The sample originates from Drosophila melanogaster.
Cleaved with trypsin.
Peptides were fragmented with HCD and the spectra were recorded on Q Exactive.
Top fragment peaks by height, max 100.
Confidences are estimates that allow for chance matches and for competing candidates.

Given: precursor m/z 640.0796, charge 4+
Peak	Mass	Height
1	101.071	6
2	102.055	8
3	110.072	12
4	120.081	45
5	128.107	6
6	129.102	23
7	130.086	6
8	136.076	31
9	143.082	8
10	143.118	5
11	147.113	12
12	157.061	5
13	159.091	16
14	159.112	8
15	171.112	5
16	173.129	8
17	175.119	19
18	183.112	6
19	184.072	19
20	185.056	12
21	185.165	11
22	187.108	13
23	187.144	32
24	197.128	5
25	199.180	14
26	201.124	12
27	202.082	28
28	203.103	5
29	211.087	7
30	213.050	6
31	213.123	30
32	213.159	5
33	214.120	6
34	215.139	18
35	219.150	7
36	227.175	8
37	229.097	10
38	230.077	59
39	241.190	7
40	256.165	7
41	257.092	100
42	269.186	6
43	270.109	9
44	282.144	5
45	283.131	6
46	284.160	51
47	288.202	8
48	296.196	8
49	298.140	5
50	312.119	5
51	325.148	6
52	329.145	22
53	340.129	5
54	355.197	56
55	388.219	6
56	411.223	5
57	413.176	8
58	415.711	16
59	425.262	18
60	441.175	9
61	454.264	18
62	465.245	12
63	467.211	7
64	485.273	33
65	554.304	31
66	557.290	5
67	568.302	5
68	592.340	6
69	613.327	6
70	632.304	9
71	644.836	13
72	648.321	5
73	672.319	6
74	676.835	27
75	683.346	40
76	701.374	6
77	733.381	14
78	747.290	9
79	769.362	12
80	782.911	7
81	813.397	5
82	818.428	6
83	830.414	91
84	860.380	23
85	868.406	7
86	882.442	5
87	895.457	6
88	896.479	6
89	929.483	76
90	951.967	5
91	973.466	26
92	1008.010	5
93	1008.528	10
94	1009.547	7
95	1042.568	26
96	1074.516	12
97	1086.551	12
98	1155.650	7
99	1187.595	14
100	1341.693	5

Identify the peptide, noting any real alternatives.
NDVTLLGMDKEDALIVFEEHIR
Confidence: 99%

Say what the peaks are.
175.119 = y1 | 288.202 = y2 | 425.262 = y3 | 554.304 = y4 | 683.346 = y5 | 830.414 = y6 | 415.711 = y6++ | 929.483 = y7 | 465.245 = y7++ | 1042.568 = y8 | 1155.650 = y9 | 1008.010 = y17++ | 230.077 = b2 | 329.145 = b3 | 213.050 = b2-NH3 | 312.119 = b3-NH3 | 202.082 = a2 | 102.055 = immonium E | 110.072 = immonium H | 120.081 = immonium F

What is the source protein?
LD24714p (Prp40, Q9VQK5), residues 401 to 422.

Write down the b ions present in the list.
b2 and b3.

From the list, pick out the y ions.
y1, y2, y3, y4, y5, y6, y7, y8, y9 and y17.

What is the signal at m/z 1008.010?
The peak at m/z 1008.010 is assigned to y17++, which represents the last 17 residues (LGMDKEDALIVFEEHIR), charge 2+.